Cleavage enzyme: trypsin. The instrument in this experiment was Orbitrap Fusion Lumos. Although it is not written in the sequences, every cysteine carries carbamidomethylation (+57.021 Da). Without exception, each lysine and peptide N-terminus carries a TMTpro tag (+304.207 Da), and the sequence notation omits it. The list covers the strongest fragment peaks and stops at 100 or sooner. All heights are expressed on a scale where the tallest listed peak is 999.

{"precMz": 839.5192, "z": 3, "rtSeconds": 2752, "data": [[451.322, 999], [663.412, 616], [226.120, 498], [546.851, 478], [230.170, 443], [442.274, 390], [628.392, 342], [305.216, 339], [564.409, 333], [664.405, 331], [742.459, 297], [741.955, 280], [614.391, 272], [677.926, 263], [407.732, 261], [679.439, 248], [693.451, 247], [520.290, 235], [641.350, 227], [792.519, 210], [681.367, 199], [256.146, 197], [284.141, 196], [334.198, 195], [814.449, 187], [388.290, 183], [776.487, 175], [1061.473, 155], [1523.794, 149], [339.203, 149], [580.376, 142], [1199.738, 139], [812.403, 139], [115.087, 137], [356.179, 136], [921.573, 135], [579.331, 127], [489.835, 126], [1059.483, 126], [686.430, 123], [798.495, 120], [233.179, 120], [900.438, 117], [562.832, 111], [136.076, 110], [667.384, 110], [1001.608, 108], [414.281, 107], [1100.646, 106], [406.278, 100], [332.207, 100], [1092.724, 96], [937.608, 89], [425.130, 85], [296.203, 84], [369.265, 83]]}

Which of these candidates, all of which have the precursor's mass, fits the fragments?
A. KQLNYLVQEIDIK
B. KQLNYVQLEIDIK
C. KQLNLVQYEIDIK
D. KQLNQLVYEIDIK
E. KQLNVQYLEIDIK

KQLNYVQLEIDIK, labeled B. How many b and y ions match? 10 for A, 12 for B, 9 for C, 9 for D and 10 for E.

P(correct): 0.99
Fragment assignments: y1 at 451.322 | b4++ at 546.851 | b5++ at 628.392 | cleaved tag at 305.216 | y2 at 564.409 | b7++ iso1 at 742.459 | b7++ at 741.955 | b6++ at 677.926 | y3 at 679.439 | y4 at 792.519 | y5 at 921.573 | b3++ at 489.835 | b8++ at 798.495 | imm Y at 136.076 | b4 at 1092.724 | b1++ at 369.265